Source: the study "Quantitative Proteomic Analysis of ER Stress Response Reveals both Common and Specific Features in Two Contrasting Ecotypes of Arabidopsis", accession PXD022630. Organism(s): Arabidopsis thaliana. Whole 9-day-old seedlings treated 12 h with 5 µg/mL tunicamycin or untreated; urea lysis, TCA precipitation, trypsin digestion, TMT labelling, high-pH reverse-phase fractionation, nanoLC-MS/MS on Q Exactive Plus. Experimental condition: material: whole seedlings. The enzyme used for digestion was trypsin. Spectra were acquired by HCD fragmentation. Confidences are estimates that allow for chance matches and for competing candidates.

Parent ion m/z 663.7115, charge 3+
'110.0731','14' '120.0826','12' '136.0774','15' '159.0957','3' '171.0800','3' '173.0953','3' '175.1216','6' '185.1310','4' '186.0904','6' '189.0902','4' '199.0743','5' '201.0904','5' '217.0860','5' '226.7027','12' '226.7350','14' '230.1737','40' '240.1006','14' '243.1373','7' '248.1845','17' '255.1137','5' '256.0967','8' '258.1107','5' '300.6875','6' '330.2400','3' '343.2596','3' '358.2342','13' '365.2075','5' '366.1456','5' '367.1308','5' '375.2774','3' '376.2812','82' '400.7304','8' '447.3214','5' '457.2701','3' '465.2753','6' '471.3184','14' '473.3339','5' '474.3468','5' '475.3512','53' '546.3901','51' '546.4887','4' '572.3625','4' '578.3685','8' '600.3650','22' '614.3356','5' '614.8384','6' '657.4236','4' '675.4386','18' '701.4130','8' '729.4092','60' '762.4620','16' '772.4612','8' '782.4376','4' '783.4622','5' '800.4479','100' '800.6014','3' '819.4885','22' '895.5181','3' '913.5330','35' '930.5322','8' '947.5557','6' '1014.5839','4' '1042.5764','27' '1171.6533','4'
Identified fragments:
- 376.2812: y1
- 475.3512: y2
- 546.3901: y3
- 675.4386: y4
- 762.4620: y5
- 819.4885: y6
- 947.5557: y7
- 358.2342: b1
- 471.3184: b2
- 600.3650: b3
- 729.4092: b4
- 800.4479: b5
- 913.5330: b6
- 1042.5764: b7
- 657.4236: y4-H2O
- 930.5322: y7-NH3
- 465.2753: y7-H2O²⁺
- 782.4376: b5-H2O
- 895.5181: b6-H2O
- 330.2400: a1
- 701.4130: a4
- 772.4612: a5
- 1014.5839: a7
- 173.0953: internal EA-CO
- 185.1310: internal AL
- 186.0904: internal QG
- 189.0902: internal SE-CO
- 199.0743: internal SE-H2O
- 201.0904: internal EA
- 217.0860: internal SE
- 240.1006: internal EQ-H2O
- 243.1373: internal IE
- 258.1107: internal EQ
- 230.1737: intact tag
Peptide call: [TMT6plex]-QIEEALEQGSEAVK[TMT6plex]
Estimated confidence: 0.99
Other candidates: none in contention
Modified residues: a TMT 6/10/11-plex tag on the N-terminus and a TMT 6/10/11-plex tag on K14; Elemental formula: C80[13C]8H147N19[15N]2O30; Calculated monoisotopic mass: 1988.0832 Da; Precursor error: +14.8 ppm; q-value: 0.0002; Measured neutral mass: 1988.113 Da; Order not fixed by the main ion series: none